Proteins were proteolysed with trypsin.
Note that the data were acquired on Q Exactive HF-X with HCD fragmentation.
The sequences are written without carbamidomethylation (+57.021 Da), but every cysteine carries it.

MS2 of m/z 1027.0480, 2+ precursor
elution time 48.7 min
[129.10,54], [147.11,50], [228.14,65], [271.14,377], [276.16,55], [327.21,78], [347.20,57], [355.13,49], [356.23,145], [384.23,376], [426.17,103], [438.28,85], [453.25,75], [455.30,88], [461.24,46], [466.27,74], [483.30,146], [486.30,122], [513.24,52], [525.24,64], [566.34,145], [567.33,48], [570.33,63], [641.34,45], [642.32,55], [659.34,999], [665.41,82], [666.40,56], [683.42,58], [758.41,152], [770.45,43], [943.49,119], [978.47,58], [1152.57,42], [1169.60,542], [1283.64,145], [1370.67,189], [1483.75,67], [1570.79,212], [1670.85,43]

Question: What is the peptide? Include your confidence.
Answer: GVNLVSLSNPEGQVPTNAEK
Match confidence: 0.99

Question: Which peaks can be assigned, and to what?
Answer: y1 +K 147.11, y2 +E 276.16, y3 +A 347.20, y4 +N 461.24, y6 +PT 659.34, y7 +V 758.41, y9 +GQ 943.49, y11 +PE 1169.60, y12 +N 1283.64, y12 2+ 642.32, y13 +S 1370.67, y14 +L 1483.75, y15 +S 1570.79, b3 +GVN 271.14, b4 +L 384.23, b5 +V 483.30, b6 +S 570.33, b7 +L 683.42, b8 +S 770.45, y6-H2O 641.34, y11-NH3 1152.57, b5-NH3 466.27, b7-H2O 665.41, a2 129.10, a4 356.23, a5 455.30, int(NL) 228.14, int(VNL) 327.21, int(PTNAE) 513.24

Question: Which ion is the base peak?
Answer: The signal at m/z 659.34 is annotated y6: the last 6 residues (PTNAEK), charge 1+.